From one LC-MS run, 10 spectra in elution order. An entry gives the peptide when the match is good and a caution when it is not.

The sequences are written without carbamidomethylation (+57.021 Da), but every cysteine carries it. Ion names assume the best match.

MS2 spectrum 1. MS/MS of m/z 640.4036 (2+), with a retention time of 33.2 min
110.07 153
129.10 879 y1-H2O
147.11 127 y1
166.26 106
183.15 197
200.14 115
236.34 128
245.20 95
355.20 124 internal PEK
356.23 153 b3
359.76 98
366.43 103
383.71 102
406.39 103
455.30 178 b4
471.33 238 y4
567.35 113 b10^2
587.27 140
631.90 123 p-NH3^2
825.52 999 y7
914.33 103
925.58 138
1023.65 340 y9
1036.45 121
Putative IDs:
1. KQVVPEKPVKK: 90%
Calculated mass: 1278.8024 Da | Share of listed intensity explained: 66% | From protein: Activated RNA polymerase II transcriptional coactivator p15 (Sub1, Q63396) | Position in protein: 29-39 | Residues whose order the peaks leave open: K1-Q2, P5-K7, P8-K10

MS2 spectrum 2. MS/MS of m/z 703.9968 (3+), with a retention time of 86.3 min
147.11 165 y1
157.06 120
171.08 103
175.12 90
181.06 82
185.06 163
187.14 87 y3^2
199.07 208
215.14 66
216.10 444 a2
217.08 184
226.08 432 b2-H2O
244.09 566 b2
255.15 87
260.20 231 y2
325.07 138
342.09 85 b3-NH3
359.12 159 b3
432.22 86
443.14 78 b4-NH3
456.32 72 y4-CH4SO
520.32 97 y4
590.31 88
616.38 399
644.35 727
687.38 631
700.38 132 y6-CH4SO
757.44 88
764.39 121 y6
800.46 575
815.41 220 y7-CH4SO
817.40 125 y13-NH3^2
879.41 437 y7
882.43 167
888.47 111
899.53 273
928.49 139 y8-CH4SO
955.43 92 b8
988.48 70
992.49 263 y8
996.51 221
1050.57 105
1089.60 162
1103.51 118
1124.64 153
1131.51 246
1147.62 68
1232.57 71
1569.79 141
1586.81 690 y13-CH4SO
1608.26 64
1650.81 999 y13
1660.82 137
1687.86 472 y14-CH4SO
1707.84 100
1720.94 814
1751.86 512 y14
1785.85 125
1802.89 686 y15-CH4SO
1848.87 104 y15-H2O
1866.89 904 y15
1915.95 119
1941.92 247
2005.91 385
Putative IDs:
1. NEDTPNRQYLDEDM[+15.9949]LLK: 99%
Calculated mass: 2108.9684 Da | Share of listed intensity explained: 52% | From protein: Secretogranin-2 (Scg2, P10362) | Position in protein: 578-594 | Residues whose order the peaks leave open: N1-E2, P5-Q8, E12-D13

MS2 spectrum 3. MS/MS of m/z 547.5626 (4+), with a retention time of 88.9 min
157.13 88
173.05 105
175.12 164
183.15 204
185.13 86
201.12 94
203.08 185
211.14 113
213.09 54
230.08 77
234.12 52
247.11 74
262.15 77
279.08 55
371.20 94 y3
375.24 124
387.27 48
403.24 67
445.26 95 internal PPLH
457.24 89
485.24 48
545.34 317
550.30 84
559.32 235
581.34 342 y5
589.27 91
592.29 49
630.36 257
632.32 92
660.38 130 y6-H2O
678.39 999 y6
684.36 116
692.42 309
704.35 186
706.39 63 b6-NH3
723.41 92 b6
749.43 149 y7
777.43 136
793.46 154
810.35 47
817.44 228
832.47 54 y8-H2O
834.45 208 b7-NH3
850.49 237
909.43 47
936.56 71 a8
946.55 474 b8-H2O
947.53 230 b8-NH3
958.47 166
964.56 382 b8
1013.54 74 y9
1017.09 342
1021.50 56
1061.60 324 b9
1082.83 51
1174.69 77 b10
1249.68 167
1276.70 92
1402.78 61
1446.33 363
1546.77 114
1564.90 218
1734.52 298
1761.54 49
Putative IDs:
1. QLVRPEQLPIYTAPPLHSK: 99%
Calculated mass: 2186.2212 Da | Share of listed intensity explained: 38% | Residues whose order the peaks leave open: Q1-E6, Q7-L8, Y11-T12, P15-L16, H17-K19

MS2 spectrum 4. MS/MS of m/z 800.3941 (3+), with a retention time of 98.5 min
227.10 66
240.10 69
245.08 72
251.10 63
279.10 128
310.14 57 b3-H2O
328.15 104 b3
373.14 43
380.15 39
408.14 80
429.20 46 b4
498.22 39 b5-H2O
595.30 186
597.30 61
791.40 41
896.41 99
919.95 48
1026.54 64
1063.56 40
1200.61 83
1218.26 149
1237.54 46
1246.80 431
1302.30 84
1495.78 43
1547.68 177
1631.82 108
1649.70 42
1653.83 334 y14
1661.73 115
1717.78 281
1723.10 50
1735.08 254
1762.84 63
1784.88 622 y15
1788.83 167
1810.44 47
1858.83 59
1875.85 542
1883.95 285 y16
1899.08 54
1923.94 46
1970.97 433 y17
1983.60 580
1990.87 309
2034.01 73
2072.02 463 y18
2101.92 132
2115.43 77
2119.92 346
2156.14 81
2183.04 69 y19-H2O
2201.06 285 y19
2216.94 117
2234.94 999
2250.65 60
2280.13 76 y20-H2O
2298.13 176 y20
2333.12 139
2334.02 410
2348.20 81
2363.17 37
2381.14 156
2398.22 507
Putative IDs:
1. TPETSVMSEDPISNLCRPPLR: 90%
Calculated mass: 2398.1621 Da | Share of listed intensity explained: 27% | From protein: Torsin-1A-interacting protein 1 (Tor1aip1, Q5PQX1) | Position in protein: 182-202 | Residues whose order the peaks leave open: S8-R21
Another precursor seems to contribute: AVYDEQGTVDEDSAGLHQDRDWDAYWR/4 at m/z 800.10, with 595.30: y4; 896.41: y6; 1547.68: y11; 1717.78: y13; 1875.85: y15; 1990.87: y16; 2119.92: y17; 2234.94: y18; 2334.02: y19

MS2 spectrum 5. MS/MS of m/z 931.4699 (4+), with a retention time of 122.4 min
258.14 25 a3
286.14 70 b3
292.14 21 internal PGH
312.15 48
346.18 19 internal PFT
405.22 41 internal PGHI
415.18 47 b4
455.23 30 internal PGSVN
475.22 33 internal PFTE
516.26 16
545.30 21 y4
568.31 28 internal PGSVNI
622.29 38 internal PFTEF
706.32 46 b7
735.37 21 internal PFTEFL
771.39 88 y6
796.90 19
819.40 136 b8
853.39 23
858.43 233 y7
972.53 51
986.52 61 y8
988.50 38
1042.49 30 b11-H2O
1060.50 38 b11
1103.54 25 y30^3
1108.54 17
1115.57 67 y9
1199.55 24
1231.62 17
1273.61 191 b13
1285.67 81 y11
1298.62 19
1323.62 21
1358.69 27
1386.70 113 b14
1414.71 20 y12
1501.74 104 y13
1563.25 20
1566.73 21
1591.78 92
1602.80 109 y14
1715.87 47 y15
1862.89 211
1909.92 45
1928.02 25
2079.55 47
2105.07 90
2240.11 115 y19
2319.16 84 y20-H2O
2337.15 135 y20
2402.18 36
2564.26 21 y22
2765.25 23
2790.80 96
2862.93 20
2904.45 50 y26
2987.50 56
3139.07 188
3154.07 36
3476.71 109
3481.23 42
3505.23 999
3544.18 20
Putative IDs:
1. DGIEPGHIPGSVNIPFTEFLTSEGLEKSPEEIQR: 99%
Calculated mass: 3721.8475 Da | Share of listed intensity explained: 47% | From protein: 3-mercaptopyruvate sulfurtransferase (Mpst, P97532) | Position in protein: 198-231 | Residues whose order the peaks leave open: D1-I3, P5-H7, P9-S11, F16-F19, G24-L25, P29-E30, E31-R34

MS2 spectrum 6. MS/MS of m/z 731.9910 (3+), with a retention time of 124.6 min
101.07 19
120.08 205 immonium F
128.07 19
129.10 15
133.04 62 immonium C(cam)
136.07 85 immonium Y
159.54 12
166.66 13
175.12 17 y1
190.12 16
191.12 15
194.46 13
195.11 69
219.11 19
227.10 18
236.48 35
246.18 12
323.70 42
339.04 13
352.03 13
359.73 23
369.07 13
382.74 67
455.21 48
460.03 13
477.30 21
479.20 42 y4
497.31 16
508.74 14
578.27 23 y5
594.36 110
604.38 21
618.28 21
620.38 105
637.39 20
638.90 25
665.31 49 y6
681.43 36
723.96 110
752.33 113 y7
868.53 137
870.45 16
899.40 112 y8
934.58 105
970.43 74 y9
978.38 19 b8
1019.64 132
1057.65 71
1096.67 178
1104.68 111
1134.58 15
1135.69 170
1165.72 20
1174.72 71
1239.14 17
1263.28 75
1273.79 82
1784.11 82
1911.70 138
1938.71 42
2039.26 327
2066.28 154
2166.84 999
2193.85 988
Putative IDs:
1. EACPELDYFVAFSSVSCGR: 90%
Calculated mass: 2192.9507 Da | Share of listed intensity explained: 14% | From protein: Fatty acid synthase (Fasn, P12785) | Position in protein: 2002-2020 | Residues whose order the peaks leave open: E1-Y8, F9-V10, S16-G18

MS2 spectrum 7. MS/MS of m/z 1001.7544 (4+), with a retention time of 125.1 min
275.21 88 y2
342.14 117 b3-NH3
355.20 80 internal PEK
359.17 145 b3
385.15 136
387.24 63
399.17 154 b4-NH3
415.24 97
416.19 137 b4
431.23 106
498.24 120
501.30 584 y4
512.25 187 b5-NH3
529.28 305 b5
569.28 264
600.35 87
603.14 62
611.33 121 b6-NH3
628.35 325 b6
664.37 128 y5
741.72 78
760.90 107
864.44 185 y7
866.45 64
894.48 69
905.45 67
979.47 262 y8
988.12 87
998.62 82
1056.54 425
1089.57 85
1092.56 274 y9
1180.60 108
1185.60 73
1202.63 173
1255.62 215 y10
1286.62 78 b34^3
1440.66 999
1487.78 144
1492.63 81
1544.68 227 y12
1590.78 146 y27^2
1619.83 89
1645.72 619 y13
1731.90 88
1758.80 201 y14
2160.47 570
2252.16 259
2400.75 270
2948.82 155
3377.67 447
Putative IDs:
1. NPFGLVPVLENTQGHLITESVITCEYLDEAYPEKK: 90%
Calculated mass: 4002.9925 Da | Share of listed intensity explained: 46% | From protein: Glutathione S-transferase omega-1 (Gsto1, Q9Z339) | Position in protein: 67-101 | Residues whose order the peaks leave open: N1-F3, P7-V8, L9-V21, C24-E25, E29-A30, P32-E33

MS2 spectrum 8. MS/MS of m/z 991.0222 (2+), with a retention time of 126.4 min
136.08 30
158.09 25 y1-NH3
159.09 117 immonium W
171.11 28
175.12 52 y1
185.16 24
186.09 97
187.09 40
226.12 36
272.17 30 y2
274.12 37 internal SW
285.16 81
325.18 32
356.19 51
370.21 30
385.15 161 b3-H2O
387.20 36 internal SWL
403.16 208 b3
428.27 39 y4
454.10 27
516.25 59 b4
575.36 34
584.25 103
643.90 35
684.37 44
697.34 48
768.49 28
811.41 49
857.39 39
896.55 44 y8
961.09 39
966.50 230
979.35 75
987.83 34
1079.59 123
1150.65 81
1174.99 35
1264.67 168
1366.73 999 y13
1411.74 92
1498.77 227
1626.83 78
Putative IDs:
1. ESWLVPGSNDLLLEVGPR: 90%
Calculated mass: 1980.0316 Da | Share of listed intensity explained: 47% | From protein: Phosphoribosylformylglycinamidine synthase (Pfas, D4AB17) | Position in protein: 76-93 | Residues whose order the peaks leave open: E1-W3, P6-D10, L11-E14, V15-G16
Another precursor seems to contribute: VANAQSFNAIGVLIYMDR/2 at m/z 991.52, with 171.11: b2; 285.16: b3; 356.19: b4; 584.25: y4; 697.34: y5; 1079.59: y9; 1264.67: y11; 1411.74: y12; 1498.77: y13; 1626.83: y14

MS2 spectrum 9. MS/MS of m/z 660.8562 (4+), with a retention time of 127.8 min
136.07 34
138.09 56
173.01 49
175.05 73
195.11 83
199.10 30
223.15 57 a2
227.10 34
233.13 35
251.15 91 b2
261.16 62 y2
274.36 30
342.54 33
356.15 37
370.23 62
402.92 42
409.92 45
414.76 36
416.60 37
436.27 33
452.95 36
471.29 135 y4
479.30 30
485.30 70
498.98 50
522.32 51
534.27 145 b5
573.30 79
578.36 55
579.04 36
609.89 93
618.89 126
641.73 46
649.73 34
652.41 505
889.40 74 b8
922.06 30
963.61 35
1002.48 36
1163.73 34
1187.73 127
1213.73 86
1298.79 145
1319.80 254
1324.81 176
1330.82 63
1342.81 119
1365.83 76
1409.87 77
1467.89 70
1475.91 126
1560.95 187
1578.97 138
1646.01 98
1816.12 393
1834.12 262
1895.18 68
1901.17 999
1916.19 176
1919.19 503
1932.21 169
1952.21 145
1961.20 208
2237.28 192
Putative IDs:
1. HIPDAPEEFISELAEHLIKPLNK: 60%

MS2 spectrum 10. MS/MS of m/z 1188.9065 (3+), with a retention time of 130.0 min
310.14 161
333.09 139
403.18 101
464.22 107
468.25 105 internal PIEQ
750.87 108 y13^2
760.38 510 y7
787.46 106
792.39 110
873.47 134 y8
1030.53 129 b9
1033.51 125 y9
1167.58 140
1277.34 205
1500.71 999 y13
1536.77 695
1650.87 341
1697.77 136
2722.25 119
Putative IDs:
1. GQYRPSDLLCPETYVWVPIEQCLPSLDNSK: 60%

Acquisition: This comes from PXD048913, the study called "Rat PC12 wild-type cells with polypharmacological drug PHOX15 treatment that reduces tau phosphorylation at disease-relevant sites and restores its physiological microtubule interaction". The sample originates from Rattus norvegicus. NGF-differentiated PC12 cells were lysed in 8 M urea, reduced, alkylated and digested with trypsin/Lys-C; phosphopeptides were enriched with TiO2. Nano-LC on a PepMap C18 column, 180 min gradient, Q Exactive, label-free quantification. The peptides come from proteins digested with trypsin. Mass spectrometer used: Q Exactive.